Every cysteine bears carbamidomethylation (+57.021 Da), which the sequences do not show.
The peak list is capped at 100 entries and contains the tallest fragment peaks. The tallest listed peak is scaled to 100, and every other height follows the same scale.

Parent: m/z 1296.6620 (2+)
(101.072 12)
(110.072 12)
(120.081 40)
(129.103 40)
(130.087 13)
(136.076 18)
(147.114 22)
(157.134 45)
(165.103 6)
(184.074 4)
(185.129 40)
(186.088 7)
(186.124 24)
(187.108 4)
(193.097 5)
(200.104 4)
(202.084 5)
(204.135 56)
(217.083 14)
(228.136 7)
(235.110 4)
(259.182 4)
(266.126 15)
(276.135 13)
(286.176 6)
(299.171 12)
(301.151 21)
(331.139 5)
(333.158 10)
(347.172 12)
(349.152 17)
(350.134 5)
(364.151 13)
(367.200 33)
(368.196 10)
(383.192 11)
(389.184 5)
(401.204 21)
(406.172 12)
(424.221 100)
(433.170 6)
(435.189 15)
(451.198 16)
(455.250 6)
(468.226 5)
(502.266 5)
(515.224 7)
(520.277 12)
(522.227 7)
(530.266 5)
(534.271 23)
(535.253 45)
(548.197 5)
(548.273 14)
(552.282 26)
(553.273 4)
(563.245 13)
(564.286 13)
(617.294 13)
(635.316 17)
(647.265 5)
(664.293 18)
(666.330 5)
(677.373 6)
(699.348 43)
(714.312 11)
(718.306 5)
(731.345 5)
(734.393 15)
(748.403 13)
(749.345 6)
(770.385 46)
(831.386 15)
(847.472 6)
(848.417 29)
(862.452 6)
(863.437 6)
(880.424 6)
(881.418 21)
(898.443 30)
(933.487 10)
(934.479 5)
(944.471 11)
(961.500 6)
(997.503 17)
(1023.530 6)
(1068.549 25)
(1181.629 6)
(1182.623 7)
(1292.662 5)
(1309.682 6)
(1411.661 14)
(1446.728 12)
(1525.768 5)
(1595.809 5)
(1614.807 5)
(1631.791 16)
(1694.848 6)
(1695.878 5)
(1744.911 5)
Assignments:
y1: 147.114
y2: 204.135
y3: 367.200
y4: 424.221
y5: 552.282
y6: 699.348
y7: 770.385
y8: 898.443
y9: 997.503
y10: 1068.549
y11: 1181.629
y12: 1309.682
y13: 1446.728
y16: 1744.911
b2: 185.129
b3: 286.176
b4: 401.204
b5: 548.273
b6: 635.316
b7: 749.345
b8: 848.417
b9: 961.500
b15: 1595.809
y1-H2O: 129.103
y1-NH3: 130.087
y2-H2O: 186.124
y2-NH3: 187.108
y5-NH3: 535.253
y8-NH3: 881.418
y12-NH3: 1292.662
y15-NH3: 1614.807
b4-H2O: 383.192
b5-H2O: 530.266
b6-H2O: 617.294
b7-H2O: 731.345
b8-NH3: 831.386
b9-NH3: 944.471
a2: 157.134
a5: 520.277
internal SN-H2O: 184.074
internal GQ: 186.088
internal QA: 200.104
internal SN: 202.084
internal TD: 217.083
internal VQ: 228.136
internal FS: 235.110
internal QH: 266.126
internal FQ: 276.135
internal IGQ: 299.171
internal SNV: 301.151
internal FSN-H2O: 331.139
internal FQG: 333.158
internal QAF: 347.172
internal FSN: 349.152
internal DFS: 350.134
internal TDF: 364.151
internal QGYG: 406.172
imm Q: 101.072
imm H: 110.072
imm F: 120.081
imm Y: 136.076
y11+i: 1182.623
Rank 1: AITDFSNVIGQHQLAVQAFQGYGK
Chance of being right: 99%
Molecular formula: C117H178N32O35; Bonds covered: 21 of 23; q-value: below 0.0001; Neutral mass: 2591.309 Da; Stretches of unproven order: A1-I2, G10-Q11

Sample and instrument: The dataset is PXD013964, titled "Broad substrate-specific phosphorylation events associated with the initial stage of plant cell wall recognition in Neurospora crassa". The sample is from Neurospora crassa. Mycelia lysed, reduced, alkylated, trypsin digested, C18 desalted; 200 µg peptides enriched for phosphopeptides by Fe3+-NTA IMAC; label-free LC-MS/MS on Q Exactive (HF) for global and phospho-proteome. Conditions of this sample: strain: FGSC 2489; genotype: wild type; medium: Vogel's salts, pre-grown on 2% sucrose; treatment: D-xylose; dose: 2 mM; time: 2 minute. Proteins were proteolysed with trypsin.